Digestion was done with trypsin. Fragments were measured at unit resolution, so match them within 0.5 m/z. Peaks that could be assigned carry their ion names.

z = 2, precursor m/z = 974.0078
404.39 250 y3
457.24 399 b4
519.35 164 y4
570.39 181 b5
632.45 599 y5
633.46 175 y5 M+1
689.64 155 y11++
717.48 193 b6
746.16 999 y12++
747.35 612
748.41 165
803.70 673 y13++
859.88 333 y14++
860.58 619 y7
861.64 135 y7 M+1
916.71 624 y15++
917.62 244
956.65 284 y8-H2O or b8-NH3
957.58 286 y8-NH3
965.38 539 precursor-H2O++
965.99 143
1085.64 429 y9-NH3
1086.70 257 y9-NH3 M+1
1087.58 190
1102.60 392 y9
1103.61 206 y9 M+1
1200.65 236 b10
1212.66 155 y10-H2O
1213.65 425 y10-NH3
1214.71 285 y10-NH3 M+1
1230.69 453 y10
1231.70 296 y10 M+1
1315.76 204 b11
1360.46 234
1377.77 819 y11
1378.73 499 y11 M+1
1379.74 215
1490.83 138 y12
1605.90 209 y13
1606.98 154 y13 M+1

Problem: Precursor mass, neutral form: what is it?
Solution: Computed: 1946.001 Da. Method: (m/z − 1.00728) × 2.

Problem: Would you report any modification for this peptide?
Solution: Modifications to report: none.

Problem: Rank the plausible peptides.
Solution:
* DLIDLFQQNLDLDKEK [0.99]

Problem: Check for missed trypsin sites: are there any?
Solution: It contains 1, located after K14.

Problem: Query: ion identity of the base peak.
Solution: The peak at m/z 746.16 is the ion y12++, which here means the last 12 residues (LFQQNLDLDKEK), charge 2+.